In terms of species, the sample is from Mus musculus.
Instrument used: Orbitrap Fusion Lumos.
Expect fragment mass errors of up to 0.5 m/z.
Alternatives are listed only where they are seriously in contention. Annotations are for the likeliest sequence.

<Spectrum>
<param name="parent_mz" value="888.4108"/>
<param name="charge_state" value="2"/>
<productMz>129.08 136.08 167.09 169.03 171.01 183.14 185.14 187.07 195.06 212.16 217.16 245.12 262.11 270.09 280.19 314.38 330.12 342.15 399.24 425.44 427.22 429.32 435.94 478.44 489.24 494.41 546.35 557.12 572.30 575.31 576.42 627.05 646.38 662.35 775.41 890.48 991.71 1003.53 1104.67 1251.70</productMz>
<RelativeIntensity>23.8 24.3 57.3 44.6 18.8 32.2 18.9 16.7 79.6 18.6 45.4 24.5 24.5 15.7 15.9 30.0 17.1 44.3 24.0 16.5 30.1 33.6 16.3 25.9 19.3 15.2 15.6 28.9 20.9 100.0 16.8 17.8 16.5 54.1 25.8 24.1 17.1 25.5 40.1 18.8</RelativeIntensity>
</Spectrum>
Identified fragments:
262.11  y(2)
478.44  y(4)
575.31  y(5)
662.35  y(6)
775.41  y(7)
890.48  y(8)
1003.53  y(9)
1104.67  y(10)
1251.70  y(11)
129.08  y(1)-H2O
245.12  y(2)-NH3
183.14  b(2)-H3PO4
280.19  b(3)-H3PO4
427.22  b(4)-H3PO4
576.42  y(5) isotope
Leading candidate: LS[Phospho]PFFTLDLSPTDDK
Certainty: 0.99
Explained intensity: 42%
Protein's organism: Mus musculus
Precursor neutral mass: 1774.807 Da